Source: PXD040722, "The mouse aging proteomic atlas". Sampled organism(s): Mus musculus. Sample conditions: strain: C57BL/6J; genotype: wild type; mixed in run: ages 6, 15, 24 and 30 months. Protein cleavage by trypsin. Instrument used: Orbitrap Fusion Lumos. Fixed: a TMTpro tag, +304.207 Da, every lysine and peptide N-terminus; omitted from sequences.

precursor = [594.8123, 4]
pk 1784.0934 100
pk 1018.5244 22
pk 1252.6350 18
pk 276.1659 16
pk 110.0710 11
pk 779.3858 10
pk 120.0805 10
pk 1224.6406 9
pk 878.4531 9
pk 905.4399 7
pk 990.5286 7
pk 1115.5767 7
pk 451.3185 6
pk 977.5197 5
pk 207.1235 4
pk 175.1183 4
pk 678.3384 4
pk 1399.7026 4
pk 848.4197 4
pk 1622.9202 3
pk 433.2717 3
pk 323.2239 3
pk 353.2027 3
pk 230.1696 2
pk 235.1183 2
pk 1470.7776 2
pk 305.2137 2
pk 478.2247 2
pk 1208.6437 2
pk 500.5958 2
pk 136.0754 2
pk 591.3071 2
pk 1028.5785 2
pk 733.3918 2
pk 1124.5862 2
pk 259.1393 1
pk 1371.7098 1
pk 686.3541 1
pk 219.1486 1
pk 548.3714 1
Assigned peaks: 110.0710 (Imm-H) | 120.0805 (Imm-F) | 136.0754 (Imm-Y) | 175.1183 (y1) | 207.1235 (int(PH-CO)) | 235.1183 (int(PH)) | 259.1393 (y2-NH3) | 276.1659 (y2) | 305.2137 (whole tag) | 433.2717 (b1) | 478.2247 (y4) | 591.3071 (y5) | 678.3384 (y6) | 733.3918 (b3) | 779.3858 (y7) | 848.4197 (b4) | 878.4531 (y8) | 905.4399 (b5) | 977.5197 (y9) | 990.5286 (a6) | 1018.5244 (b6) | 1115.5767 (b7) | 1124.5862 (y10) | 1224.6406 (a8) | 1252.6350 (b8) | 1371.7098 (a9) | 1399.7026 (b9)
Call: QYHDGLPHFVVTSISDTR
Confidence: confident, 99%
Theoretical neutral mass: 2375.2194 Da
Share of listed intensity explained: 57%
Backbone bonds with an ion: 15 of 17
Order not shown by the fragments: Y2-H3, S15-D16